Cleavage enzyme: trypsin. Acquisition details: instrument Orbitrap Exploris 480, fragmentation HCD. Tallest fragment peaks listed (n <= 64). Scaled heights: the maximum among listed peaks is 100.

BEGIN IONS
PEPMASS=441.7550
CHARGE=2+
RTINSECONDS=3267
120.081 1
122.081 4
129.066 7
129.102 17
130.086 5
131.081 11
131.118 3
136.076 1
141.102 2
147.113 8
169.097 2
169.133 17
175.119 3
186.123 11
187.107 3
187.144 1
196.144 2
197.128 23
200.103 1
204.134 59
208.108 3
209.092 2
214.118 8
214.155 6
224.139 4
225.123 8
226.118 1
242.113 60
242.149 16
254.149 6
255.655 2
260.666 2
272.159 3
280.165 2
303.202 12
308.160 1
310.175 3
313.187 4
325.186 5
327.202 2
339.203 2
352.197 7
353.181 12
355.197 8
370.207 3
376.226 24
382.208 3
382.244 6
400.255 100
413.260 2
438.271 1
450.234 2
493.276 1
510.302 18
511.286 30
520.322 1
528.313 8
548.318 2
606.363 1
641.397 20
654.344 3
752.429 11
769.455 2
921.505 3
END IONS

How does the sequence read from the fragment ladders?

Given a precursor m/z of 441.7550 and a charge of 2+, the neutral mass equals 881.495 Da.

y series (read from the C-terminus; start 19.018, water plus a proton):
y1 147.113: +128.095 = K
y2 204.134: +57.021 = G
y3 303.202: +99.068 = V
y4 400.255: +97.053 = P
y5 528.313: +128.058 = Q
y6 641.397: +113.084 = L/I
y7 769.455: +128.058 = Q
MH+ exceeds the last y ion by 113.05, corresponding to A with the terminal +42.01

b series | from N-terminus | start H+ (1.007):
b(n) 242.113: +241.106 = a gap that this step does not resolve
b(n) 355.197: +113.084 = L/I

Peptide match [Acetyl]-AQLQPVGK; calc. mass 881.497 Da. Caveat: nothing in these steps tells L from I.

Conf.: 99%
Marked peaks: {"y4": 400.26, "b2": 242.11, "y2": 204.13, "y5-NH3": 511.29, "int PV": 197.13, "y6": 641.40, "int PV-CO": 169.13, "y1-H2O": 129.10, "int QL": 242.15, "y3": 303.20, "y2-H2O": 186.12, "y7-NH3": 752.43, "a2": 214.12, "b3": 355.20, "y1": 147.11, "y5": 528.31, "int PVG": 254.15, "int QL-CO": 214.16, "y4-H2O": 382.24, "y1-NH3": 130.09, "int QPV": 325.19, "int QPVG": 382.21, "y2-NH3": 187.11, "int QLQ": 370.21, "y7": 769.46, "a3": 327.20, "int LQP": 339.20, "int QP": 226.12, "int LQPV": 438.27}